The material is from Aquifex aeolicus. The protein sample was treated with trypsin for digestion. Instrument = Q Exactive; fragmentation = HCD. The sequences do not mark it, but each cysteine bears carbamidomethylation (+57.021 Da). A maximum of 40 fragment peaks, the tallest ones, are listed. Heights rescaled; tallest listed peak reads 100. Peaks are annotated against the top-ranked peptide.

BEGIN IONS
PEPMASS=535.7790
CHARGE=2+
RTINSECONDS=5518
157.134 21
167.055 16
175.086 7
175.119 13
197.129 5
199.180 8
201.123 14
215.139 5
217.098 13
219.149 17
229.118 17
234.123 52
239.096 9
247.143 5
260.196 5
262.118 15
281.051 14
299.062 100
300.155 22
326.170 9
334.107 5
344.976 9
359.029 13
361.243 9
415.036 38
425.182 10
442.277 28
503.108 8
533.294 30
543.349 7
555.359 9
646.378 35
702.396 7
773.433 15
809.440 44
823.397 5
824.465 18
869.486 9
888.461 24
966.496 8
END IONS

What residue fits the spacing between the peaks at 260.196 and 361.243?
The gap comes to 101.047. The residue that fits is threonine (T), residue mass 101.048.

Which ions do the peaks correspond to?
234.123 (a2) | 809.440 (y7) | 646.378 (y6) | 533.294 (y5) | 262.118 (b2) | 425.182 (b3) | 361.243 (y3) | 260.196 (y2)

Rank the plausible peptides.
NFYIGDTLK
Confidence in the match: high

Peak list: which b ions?
b2 and b3.

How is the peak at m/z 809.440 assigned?
The ion at m/z 809.440 is y7, corresponding to the last 7 residues (YIGDTLK), charge 1+.

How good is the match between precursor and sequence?
Error -0.9 ppm vs. calculated m/z 535.7795.

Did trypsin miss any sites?
None.